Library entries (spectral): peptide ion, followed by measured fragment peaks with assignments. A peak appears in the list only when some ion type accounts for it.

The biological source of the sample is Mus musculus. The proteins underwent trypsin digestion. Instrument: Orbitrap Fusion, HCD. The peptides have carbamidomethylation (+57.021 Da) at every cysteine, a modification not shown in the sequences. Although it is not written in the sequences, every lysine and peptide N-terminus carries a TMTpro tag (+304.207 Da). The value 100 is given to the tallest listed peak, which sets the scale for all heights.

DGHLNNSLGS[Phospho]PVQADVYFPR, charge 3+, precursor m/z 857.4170
(110.071 53) <immonium H>
(255.145 22) <y2-NH3>
(272.172 40) <y2>
(307.665 94) <b3 2+>
(364.206 50) <b4 2+>
(419.241 29) <y3>
(420.243 32) <b1>
(421.228 56) <b5 2+>
(478.250 37) <b6 2+>
(512.762 68) <b7-H2O 2+>
(521.766 77) <b7 2+>
(582.306 37) <y4>
(586.330 22) <a3>
(614.323 100) <b3>
(641.332 29) <b10-H3PO4 2+>
(681.375 62) <y5>
(689.853 24) <b11-H3PO4 2+>
(727.407 28) <b4>
(796.400 27) <y6>
(867.434 63) <y7>
(995.491 78) <y8>
(1094.569 37) <y9>
(1191.618 97) <y10>
(1317.659 78) <y12-H3PO4>
Confidence: high